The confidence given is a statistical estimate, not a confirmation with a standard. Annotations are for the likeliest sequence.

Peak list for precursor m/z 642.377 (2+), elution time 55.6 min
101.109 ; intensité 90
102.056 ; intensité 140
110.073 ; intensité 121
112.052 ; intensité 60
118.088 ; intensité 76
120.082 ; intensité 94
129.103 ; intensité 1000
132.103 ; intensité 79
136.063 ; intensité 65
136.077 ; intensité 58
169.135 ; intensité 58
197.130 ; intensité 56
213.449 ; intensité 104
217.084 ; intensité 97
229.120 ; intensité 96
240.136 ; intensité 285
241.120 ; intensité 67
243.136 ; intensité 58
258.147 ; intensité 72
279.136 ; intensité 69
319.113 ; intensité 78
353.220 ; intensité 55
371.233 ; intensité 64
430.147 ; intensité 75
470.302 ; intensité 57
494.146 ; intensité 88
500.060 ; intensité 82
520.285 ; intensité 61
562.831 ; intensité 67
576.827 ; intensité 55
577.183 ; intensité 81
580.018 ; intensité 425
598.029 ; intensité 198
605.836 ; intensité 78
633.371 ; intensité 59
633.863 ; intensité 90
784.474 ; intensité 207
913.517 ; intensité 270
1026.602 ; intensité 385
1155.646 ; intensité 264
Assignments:
mz,ion
101.109,a1+
102.056,imm(E)
132.103,y1+
240.136,b2-H2O+
241.120,b2-NH3+
258.147,b2+
353.220,b3-H2O+
371.233,b3+
470.302,y4+
520.285,b9++
576.827,b10++
633.371,p-H2O++
633.863,p-NH3++
784.474,y7+
913.517,y8+
1026.602,y9+
1155.646,y10+
First choice: KELESARPQLL
P(correct): 99%
Share of listed intensity explained: 42%
Source protein: Sterile alpha motif domain-containing protein 11 (SAMD11, Q96NU1)
Organism: Homo sapiens

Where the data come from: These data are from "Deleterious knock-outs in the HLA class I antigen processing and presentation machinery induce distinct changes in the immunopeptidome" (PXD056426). Taxonomy: Homo sapiens. The sample: strain: HAP1; material: cultured cells; extract: HLA class I immunopeptides (W6/32 immunoprecipitation). Proteolytic digestion was not part of the sample preparation. Instrument = Q Exactive HF; fragmentation = HCD.